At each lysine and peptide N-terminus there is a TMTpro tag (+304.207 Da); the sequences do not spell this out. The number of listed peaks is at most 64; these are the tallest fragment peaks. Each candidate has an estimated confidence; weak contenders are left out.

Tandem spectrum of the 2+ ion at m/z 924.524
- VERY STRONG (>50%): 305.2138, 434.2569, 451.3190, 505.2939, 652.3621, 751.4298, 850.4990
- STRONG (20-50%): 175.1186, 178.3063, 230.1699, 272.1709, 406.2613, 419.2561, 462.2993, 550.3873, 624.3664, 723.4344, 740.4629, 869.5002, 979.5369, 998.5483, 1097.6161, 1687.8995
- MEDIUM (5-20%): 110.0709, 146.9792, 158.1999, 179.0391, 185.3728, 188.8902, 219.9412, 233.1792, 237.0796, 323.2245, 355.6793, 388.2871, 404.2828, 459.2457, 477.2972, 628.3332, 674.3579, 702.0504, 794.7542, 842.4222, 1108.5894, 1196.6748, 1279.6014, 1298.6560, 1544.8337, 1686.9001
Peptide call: EAFVVEEW(kyn)VK
Posterior probability: 90%
Modifications: oxidation to kynurenine on W8; Calculated monoisotopic mass: 1847.0326 Da; Share of listed intensity explained: 62%; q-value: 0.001; Protein: Coatomer subunit beta' (Copb2, O55029); Residues: 803-812; Organism: Mus musculus
Fragment matches: whole tag = 305.2138; a1 = 406.2613; b1 = 434.2569; y1 = 451.3190; a2 = 477.2972; b2 = 505.2939; y2 = 550.3873; a3 = 624.3664; b3 = 652.3621; y3-17 = 723.4344; y3 = 740.4629; b4 = 751.4298; b5 = 850.4990; y4 = 869.5002; b6 = 979.5369; y5 = 998.5483; y6 = 1097.6161; b7 = 1108.5894; y7 = 1196.6748; b8 = 1298.6560

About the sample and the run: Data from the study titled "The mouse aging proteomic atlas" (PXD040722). The sample analysed here came from Mus musculus. Sample details: strain: C57BL/6J; genotype: wild type; mixed in run: ages 6, 15, 24 and 30 months. enzyme=trypsin. Instrument = Orbitrap Fusion Lumos.